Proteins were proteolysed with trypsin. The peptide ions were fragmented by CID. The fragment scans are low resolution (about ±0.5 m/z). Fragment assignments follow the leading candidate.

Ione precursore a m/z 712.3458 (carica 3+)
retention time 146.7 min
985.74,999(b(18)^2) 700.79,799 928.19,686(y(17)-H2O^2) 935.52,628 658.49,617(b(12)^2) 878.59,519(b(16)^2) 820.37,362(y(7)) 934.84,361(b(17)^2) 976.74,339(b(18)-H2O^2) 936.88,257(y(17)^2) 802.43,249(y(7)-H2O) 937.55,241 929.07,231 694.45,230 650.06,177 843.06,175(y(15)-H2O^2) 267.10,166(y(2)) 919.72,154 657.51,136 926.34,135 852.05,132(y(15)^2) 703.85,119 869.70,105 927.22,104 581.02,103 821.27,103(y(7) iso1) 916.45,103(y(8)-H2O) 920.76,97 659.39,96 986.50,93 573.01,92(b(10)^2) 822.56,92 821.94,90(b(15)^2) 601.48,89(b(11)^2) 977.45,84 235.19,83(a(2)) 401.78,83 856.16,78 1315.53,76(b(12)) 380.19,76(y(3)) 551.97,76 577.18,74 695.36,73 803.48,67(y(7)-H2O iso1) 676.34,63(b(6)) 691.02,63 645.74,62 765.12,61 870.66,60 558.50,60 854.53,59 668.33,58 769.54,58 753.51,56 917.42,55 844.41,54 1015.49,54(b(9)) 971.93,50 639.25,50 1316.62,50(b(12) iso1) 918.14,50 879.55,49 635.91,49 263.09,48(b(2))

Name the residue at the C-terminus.
That is methionine (M).

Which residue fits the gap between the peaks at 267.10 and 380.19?
The difference is 113.09, which corresponds to leucine or isoleucine (L/I), residue mass 113.08.

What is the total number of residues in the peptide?
Residues: 19.

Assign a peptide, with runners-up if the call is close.
  VYGIDKPLEEGNPDDILTM(ox) (prob. 0.99)

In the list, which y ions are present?
y2, y3, y7, y15 and y17.

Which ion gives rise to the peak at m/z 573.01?
That's b(10)^2 at m/z 573.01, in other words the first 10 residues (VYGIDKPLEE), charge 2+.

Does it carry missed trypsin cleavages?
The peptide contains none.

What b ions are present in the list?
b2, b6, b9, b10, b11, b12, b15, b16, b17 and b18.